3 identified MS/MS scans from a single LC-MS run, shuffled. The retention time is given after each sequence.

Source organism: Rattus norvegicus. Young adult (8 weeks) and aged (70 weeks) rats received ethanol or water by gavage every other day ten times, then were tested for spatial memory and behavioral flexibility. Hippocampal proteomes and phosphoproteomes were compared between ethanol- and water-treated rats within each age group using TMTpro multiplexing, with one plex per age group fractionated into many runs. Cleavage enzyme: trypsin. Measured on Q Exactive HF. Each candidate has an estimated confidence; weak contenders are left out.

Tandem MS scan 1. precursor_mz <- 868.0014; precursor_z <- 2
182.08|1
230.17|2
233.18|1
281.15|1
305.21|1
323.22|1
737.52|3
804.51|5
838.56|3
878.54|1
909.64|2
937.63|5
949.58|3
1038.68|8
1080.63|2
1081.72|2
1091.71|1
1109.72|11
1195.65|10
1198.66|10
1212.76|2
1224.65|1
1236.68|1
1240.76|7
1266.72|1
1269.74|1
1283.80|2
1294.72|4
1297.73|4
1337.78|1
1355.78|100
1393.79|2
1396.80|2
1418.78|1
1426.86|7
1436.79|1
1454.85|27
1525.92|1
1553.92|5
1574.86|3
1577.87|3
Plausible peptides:
1. [+304.2071]-K[+304.2071]TVTAMDVVY (confidence 99%)
Interpreted peaks:
1355.78 b7
1454.85 b8
1109.72 b5
1038.68 b4
1426.86 a8
1240.76 b6
1553.92 b9
937.63 b3
737.52 b1
838.56 b2
909.64 a3
1212.76 a6
1081.72 a5
281.15 y2
1525.92 a9
1091.71 b5-H2O
305.21 tag ion
1337.78 b7-H2O
182.08 y1
RT: 68.1 min

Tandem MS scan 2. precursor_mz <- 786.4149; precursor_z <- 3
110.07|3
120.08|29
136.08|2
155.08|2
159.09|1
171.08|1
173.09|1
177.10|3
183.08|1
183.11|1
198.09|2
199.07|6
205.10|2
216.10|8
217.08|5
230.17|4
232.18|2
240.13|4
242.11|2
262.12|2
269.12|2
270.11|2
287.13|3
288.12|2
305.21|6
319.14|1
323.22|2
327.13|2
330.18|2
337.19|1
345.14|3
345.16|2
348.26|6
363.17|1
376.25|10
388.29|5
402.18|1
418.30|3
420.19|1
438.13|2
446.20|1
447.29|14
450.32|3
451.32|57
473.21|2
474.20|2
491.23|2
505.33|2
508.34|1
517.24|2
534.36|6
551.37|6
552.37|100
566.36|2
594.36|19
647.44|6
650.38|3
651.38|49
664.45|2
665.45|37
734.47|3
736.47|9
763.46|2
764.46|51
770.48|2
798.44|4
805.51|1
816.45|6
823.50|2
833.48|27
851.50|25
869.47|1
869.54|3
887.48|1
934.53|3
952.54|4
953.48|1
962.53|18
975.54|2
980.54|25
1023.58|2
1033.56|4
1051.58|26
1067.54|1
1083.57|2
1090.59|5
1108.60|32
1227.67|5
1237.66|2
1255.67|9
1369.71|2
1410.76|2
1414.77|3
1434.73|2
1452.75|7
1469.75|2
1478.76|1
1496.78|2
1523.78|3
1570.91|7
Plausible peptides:
1. [+304.2071]-AAFGLSEAGFNTAC[+47.9847]LTK[+304.2071] (confidence 90%)
Interpreted peaks:
552.37 y2
451.32 y1
764.46 b5
651.38 b4
665.45 y3
1108.60 b9
120.08 imm(F)
833.48 b6-H2O
1051.58 b8
851.50 b6
980.54 b7
594.36 b3
962.53 b7-H2O
447.29 b2
376.25 b1
1255.67 b10
736.47 a5
216.10 internal NT
1452.75 b12-H2O
816.45 y4
305.21 tag ion
534.36 y2-H2O
348.26 a1
647.44 y3-H2O
199.07 internal SE-H2O
217.08 internal SE
1227.67 a10
1090.59 b9-H2O
952.54 a7
798.44 y4-H2O
1033.56 b8-H2O
177.10 internal FG-CO
1523.78 b13-H2O
345.14 internal SEAG
287.13 internal NTA
198.09 internal NT-H2O
262.12 internal FN
270.11 internal SEA-H2O
288.12 internal SEA
566.36 a3
1369.71 b11
345.16 internal FNT-H2O
1023.58 a8
823.50 a6
1237.66 b10-H2O
438.13 internal NTAC[+47.9847]
205.10 internal FG
155.08 internal TA-H2O
269.12 internal NTA-H2O
363.17 internal FNT
319.14 internal GFN
869.47 y5-H2O
420.19 internal GFNT
887.48 y5
173.09 internal TA
RT: 95.7 min

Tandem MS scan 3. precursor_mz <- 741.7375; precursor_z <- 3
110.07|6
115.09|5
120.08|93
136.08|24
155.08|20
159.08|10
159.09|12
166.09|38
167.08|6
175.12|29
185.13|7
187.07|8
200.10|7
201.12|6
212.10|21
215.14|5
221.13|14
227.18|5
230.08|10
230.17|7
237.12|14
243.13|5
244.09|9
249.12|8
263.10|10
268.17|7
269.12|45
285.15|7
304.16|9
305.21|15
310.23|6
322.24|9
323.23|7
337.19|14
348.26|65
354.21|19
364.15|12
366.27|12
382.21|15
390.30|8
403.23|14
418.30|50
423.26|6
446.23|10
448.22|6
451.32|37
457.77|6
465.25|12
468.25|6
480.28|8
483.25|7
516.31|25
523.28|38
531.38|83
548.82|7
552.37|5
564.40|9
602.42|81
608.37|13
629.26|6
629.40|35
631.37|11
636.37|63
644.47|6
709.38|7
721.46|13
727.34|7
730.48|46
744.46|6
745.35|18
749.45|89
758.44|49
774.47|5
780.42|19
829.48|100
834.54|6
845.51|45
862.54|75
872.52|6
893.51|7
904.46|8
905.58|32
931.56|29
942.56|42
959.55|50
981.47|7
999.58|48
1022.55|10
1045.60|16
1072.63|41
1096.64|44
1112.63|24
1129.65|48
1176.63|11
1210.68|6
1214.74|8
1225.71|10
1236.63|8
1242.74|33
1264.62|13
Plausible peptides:
1. [+304.2071]-ILAQDNLGLPNGLTFDAF (confidence 99%)
Interpreted peaks:
120.08 imm(F)
531.38 b2
602.42 b3
418.30 b1
959.55 b6
1129.65 b8
730.48 b4
845.51 b5
269.12 internal PNG
1072.63 b7
166.09 y1
1242.74 b9
931.56 a6
1112.63 b8-NH3
382.21 internal GLPN
305.21 tag ion
237.12 y2
364.15 internal TFD
1225.71 b9-NH3
1214.74 a9
390.30 a1
483.25 internal PNGLT
268.17 internal GLP
981.47 y9
RT: 107.0 min